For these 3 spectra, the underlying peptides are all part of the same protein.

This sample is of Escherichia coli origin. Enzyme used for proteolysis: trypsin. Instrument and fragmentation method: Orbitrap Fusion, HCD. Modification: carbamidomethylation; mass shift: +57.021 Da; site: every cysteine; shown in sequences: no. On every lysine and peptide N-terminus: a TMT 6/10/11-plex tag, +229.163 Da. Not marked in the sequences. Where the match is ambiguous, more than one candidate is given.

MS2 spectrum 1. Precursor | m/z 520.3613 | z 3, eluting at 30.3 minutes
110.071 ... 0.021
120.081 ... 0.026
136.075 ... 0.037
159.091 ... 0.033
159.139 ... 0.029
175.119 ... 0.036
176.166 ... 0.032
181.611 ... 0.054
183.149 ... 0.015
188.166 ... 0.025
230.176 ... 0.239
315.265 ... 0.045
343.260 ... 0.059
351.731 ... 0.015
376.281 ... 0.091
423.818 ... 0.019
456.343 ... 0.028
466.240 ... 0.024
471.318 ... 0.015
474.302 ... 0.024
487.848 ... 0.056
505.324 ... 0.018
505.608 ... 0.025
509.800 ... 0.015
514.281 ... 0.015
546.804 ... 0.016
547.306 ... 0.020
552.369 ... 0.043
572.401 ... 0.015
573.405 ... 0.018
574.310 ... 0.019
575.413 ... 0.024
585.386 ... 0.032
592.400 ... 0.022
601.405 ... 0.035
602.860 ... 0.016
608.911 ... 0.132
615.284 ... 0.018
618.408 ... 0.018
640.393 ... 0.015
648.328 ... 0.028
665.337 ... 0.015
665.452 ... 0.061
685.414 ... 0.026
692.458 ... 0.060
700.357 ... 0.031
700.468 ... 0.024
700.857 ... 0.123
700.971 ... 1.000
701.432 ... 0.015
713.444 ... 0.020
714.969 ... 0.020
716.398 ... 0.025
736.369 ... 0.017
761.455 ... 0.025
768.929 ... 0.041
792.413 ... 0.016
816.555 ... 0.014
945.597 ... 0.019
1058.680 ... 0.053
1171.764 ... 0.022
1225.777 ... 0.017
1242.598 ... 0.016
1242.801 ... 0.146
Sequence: ILEQLKK 0.98
Marked peaks: 608.91 [y6(2+)], 376.28 [y1], 343.26 [b1], 487.85 [y4(2+)], 315.27 [a1], 552.37 [y5(2+)], 585.39 [b3], 456.34 [b2], 592.40 [b6(2+)], 713.44 [b4], 423.82 [y3(2+)]

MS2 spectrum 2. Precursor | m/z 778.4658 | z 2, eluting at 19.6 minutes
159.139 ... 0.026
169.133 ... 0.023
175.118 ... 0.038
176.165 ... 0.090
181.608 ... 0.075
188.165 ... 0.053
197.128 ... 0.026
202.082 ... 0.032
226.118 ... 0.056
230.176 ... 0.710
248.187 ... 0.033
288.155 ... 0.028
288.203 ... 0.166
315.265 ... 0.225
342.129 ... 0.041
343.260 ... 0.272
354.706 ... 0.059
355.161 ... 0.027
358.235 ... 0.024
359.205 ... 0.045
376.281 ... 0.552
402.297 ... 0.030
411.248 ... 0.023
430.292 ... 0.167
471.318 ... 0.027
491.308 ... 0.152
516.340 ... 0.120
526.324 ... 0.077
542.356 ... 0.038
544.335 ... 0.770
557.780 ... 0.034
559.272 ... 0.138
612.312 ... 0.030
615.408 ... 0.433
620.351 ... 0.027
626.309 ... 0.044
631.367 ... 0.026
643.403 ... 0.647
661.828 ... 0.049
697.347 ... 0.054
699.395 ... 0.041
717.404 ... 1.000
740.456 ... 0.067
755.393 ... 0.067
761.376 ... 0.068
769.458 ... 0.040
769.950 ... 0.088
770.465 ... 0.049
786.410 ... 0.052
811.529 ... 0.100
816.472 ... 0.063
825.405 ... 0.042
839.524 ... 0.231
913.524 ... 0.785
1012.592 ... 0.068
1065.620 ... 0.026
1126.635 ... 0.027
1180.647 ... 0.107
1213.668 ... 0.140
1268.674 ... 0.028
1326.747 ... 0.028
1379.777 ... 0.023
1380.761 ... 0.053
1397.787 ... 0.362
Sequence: ISNVPVPEDK 0.99
Marked peaks: 717.40 [y4], 913.52 [y6], 544.34 [b3], 643.40 [b4], 376.28 [y1], 615.41 [a4], 343.26 [b1], 839.52 [b6], 315.27 [a1], 430.29 [b2], 491.31 [y2], 1213.67 [y9], 516.34 [a3], 1180.65 [b9], 811.53 [a6], 769.95 [parent-NH3(2+)], 526.32 [b3-H2O], 1012.59 [y7], 740.46 [b5], 816.47 [y5], 699.40 [y4-H2O], 769.46 [parent-H2O(2+)], 202.08 [internal SN], 402.30 [a2], 620.35 [y3], 1126.64 [y8], 197.13 [internal VP], 1065.62 [b8], 169.13 [internal VP-CO]

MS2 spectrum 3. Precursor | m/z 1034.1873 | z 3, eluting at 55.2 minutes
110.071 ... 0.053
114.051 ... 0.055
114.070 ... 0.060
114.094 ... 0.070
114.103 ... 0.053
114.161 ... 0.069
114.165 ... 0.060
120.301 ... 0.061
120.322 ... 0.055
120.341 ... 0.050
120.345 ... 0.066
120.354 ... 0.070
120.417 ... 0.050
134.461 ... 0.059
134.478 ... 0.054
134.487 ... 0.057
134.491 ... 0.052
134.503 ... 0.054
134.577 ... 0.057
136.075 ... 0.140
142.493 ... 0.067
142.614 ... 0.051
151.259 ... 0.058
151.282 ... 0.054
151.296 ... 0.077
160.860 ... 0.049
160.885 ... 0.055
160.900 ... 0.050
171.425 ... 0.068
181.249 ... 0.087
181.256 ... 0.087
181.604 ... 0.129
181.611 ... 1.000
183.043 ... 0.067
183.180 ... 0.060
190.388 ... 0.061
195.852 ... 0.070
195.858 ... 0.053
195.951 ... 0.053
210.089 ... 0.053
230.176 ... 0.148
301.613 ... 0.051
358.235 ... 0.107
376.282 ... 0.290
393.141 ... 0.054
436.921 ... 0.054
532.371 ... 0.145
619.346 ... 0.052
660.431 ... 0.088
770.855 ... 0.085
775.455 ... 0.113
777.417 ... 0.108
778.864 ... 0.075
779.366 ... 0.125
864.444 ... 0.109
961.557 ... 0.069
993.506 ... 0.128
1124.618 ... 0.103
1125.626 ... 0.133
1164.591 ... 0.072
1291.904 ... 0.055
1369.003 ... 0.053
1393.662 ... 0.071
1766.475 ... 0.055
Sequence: QFNTGSQTADNYYASVYSVDQGVK 0.99
Marked peaks: 376.28 [y1], 532.37 [y3], 136.08 [imm. Y], 1125.63 [y8 M+1], 775.46 [y5], 864.44 [b6], 777.42 [b5], 358.24 [b1], 1124.62 [y8], 660.43 [y4], 1164.59 [b9], 1393.66 [b11], 961.56 [y7], 393.14 [internal DNY], 619.35 [b3]

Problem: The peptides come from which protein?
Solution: Uncharacterized sulfatase YdeN (ydeN, P77318).

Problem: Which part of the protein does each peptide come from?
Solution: ISNVPVPEDK (189-198), QFNTGSQTADNYYASVYSVDQGVK (300-323), ILEQLKK (325-331).

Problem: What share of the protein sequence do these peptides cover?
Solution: Residues covered: 41; residues in the protein: 560; coverage: 7%.